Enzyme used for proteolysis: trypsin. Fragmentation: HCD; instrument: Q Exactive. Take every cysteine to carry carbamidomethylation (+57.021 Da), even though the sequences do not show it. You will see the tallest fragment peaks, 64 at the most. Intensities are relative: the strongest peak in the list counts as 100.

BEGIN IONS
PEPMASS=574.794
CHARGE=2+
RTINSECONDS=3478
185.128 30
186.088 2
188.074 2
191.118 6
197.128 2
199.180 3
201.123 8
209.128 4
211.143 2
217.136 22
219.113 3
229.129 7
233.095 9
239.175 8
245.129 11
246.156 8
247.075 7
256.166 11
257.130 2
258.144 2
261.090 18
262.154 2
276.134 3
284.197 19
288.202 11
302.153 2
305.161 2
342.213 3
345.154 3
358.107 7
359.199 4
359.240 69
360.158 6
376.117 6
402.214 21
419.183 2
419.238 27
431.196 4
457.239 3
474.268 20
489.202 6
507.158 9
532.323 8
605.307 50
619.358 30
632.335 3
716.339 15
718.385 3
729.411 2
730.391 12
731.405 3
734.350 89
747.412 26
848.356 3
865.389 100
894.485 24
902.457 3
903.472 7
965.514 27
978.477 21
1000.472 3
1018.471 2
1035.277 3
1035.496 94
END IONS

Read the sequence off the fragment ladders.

Precursor m/z 574.794 at 2+ works out to 1147.573 Da neutral mass.

For the y series, read from the C-terminus and start from water plus a proton (19.018):
y2 246.156: +227.138 = perhaps A + R, or L/I + N, or Q + V (order unknown)
y3 359.240: +113.084 = L/I
y4 474.268: +115.028 = D
y5 605.307: +131.039 = M
y6 734.350: +129.043 = E
y7 865.389: +131.039 = M
y8 978.477: +113.088 = L/I
y9 1035.496: +57.019 = G
From the last y ion up to MH+: 113.08 = L/I

Combined: LGLMEMDL(227.138 Da). These steps give only the mass of each gap. Read L as L or I.

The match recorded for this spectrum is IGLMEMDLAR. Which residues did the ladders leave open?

The gap of 227.138 is AR, calculated 227.138.
The peptide's calculated mass is 1147.573 Da.

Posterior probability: 99%
Interpreted peaks: 185.128 is int. LA; 229.129 is y2-17; 233.095 is int. ME-28; 246.156 is y2; 247.075 is int. MD; 261.090 is int. ME; 284.197 is b3; 302.153 is int. GLM; 342.213 is y3-17; 358.107 is int. EMD-18; 359.240 is y3; 360.158 is int. MDL; 376.117 is int. EMD; 431.196 is int. GLME; 457.239 is y4-17; 474.268 is y4; 489.202 is int. EMDL; 507.158 is int. MEMD; 605.307 is y5; 716.339 is y6-18; 734.350 is y6; 848.356 is y7-17; 865.389 is y7; 978.477 is y8; 1018.471 is y9-17; 1035.496 is y9